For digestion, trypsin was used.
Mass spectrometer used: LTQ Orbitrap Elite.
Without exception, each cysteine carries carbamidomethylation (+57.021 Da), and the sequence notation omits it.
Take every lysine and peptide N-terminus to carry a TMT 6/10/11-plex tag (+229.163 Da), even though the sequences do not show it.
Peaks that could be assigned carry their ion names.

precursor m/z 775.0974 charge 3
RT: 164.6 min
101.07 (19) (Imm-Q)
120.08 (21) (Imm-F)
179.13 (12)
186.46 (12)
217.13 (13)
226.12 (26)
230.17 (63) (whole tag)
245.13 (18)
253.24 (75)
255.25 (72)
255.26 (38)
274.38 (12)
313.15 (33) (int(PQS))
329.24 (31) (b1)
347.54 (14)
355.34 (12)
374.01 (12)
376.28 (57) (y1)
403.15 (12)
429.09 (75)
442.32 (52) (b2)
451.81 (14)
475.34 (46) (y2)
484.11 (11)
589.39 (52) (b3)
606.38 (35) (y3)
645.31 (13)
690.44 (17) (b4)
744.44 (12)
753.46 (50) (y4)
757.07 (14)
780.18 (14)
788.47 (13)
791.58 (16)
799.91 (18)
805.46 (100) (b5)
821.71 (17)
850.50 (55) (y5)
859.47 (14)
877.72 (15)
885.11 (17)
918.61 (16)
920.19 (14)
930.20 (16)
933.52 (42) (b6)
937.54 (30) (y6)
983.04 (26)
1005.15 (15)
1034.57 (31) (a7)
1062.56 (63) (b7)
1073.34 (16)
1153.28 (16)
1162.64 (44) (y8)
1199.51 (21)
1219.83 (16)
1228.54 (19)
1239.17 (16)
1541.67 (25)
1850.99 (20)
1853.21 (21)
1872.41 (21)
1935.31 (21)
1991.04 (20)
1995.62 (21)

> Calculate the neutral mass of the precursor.
Multiplying (m/z − 1.00728) by 3 gives a neutral mass of 2322.270 Da.

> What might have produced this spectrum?
VLFTDQEVPQSPFMVK [99%]

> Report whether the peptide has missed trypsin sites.
No.

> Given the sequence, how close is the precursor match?
Compared with the calculated m/z (775.0973), the error amounts to +0.2 ppm.

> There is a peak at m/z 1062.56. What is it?
What appears at m/z 1062.56 is b7, namely the first 7 residues (VLFTDQE), charge 1+.

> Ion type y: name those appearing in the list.
y1, y2, y3, y4, y5, y6 and y8.